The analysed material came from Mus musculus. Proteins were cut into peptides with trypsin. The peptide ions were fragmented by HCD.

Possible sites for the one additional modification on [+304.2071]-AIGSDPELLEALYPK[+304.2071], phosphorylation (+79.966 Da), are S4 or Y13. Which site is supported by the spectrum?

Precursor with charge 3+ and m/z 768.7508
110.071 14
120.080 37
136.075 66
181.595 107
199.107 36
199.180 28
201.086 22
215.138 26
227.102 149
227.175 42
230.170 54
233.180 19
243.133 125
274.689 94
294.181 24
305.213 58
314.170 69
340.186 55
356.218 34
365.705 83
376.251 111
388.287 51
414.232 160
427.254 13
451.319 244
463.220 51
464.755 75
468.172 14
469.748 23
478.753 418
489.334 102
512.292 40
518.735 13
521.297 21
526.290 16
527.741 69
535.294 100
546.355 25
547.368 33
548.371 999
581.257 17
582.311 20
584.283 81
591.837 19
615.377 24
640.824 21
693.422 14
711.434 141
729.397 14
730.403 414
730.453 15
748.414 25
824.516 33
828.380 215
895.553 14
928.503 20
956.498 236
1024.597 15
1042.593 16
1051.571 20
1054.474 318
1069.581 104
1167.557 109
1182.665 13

S4 is the modified position, so the peptide reads [+304.2071]-AIGS[+79.9663]DPELLEALYPK[+304.2071]. Localization to S4 is in line with y3 at 711.434, b5 at 828.380 and b7 at 1054.474; localization to Y13 is not.

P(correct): 0.99
Fragment matches: imm Y at 136.075, internal-PE-CO at 199.107, internal-LL-CO at 199.180, internal-EA at 201.086, internal-EL-CO at 215.138, internal-PE at 227.102, internal-LL at 227.175, internal-EL at 243.133, y2++ at 274.689, whole tag at 305.213, internal-LEA at 314.170, internal-PEL at 340.186, y3++ at 356.218, b1 at 376.251, internal-LLEA at 427.254, y1 at 451.319, b2 at 489.334, b3 at 546.355, y2 at 548.371, internal-PELLE at 582.311, b4-H3PO4 at 615.377, y3-H2O at 693.422, y3 at 711.434, b5-H3PO4 at 730.403, y4 at 824.516, b5 at 828.380, y5 at 895.553, b7-H3PO4 at 956.498, y6 at 1024.597, b7 at 1054.474, b8-H3PO4 at 1069.581, b8 at 1167.557, b9-H3PO4 at 1182.665